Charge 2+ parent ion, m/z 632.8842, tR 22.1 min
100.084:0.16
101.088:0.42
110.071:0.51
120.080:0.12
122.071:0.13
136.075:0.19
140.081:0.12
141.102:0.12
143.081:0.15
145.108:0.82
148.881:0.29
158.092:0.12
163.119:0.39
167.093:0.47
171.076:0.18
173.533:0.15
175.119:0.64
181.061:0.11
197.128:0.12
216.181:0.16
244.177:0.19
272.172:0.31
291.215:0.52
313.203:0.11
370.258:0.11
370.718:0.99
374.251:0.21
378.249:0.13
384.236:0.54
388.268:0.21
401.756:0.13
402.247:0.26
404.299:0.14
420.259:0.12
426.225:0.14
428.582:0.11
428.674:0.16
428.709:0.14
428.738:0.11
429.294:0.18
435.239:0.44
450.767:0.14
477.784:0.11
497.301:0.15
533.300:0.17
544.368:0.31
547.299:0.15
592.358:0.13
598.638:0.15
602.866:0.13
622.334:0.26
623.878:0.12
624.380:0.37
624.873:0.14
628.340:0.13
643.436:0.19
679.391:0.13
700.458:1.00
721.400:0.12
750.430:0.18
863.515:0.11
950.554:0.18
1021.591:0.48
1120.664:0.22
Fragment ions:
175.119: y1 +R
272.172: y2 +P
544.368: y3 +K[iTRAQ4plex]
643.436: y4 +V
700.458: y5 +G
863.515: y6 +Y
950.554: y7 +S
1021.591: y8 +A
244.177: b1 +[iTRAQ4plex]-V
402.247: b3 +AS
622.334: b5 +YG
721.400: b6 +V
497.301: b7 2+ +K[iTRAQ4plex]
158.092: y1-NH3
384.236: b3-H2O
547.299: b4-H2O
216.181: a1
374.251: a3
623.878: p-H2O 2+
429.294: int. GVK[iTRAQ4plex]
592.358: int. YGVK[iTRAQ4plex]
136.075: immonium Y
145.108: tag ion
Suggested sequence: [iTRAQ4plex]-VASYGVK[iTRAQ4plex]PR 0.99
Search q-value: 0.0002; Source protein: Complement factor B (CFB, P00751); Residues: 300-308; Taxon: Homo sapiens

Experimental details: This one is from Homo sapiens. Sample conditions: material: brain vessel tissue; groups in itraq mix: control and three intracranial aneurysm subgroups (pooled). Proteolysis was carried out with trypsin. The spectra come from LTQ Orbitrap, and fragmentation was by HCD.